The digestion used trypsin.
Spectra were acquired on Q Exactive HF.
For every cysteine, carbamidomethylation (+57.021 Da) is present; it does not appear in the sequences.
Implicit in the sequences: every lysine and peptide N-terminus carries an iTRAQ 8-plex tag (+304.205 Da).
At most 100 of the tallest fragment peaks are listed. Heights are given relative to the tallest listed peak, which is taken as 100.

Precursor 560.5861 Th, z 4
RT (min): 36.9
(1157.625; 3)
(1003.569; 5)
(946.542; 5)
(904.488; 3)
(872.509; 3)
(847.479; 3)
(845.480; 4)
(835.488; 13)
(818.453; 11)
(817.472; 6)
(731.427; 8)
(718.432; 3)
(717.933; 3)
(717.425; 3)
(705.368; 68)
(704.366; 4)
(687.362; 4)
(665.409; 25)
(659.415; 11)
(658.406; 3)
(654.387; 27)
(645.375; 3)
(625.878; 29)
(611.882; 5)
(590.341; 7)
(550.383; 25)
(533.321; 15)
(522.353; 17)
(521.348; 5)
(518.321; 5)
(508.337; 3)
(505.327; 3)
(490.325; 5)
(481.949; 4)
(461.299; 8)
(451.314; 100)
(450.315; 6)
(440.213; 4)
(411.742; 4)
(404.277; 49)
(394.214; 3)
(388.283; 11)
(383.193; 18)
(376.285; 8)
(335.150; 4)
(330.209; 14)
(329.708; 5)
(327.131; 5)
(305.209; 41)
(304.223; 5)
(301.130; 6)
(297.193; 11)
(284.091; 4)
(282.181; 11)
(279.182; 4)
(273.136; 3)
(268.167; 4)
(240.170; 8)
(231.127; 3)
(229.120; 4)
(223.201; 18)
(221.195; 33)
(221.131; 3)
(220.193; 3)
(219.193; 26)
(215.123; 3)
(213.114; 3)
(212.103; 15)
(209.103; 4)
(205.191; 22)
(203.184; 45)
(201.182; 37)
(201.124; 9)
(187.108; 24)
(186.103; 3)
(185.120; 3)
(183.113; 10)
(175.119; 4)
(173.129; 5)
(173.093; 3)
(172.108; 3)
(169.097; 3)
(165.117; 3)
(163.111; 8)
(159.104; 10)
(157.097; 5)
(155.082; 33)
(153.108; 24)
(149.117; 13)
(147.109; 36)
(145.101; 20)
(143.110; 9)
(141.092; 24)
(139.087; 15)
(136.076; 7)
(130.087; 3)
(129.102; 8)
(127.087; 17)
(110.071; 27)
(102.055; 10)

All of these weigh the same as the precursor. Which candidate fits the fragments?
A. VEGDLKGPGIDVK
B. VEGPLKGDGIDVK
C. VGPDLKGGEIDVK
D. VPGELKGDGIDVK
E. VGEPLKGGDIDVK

Candidate A. In terms of matched b and y ions, the counts are 12 for A, 9 for B, 7 for C, 7 for D and 9 for E.

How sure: secure
Assignments: {"102.055": "E immonium", "212.103": "GPG internal", "305.209": "tag ion", "376.285": "a1", "383.193": "PGID internal", "404.277": "b1", "451.314": "y1", "505.327": "a2", "533.321": "b2", "550.383": "y2", "590.341": "b3", "625.878": "b6++", "654.387": "b7++", "665.409": "y3", "687.362": "b4-H2O", "705.368": "b4", "718.432": "GDLK internal", "731.427": "b9++", "818.453": "b5", "845.480": "b11++"}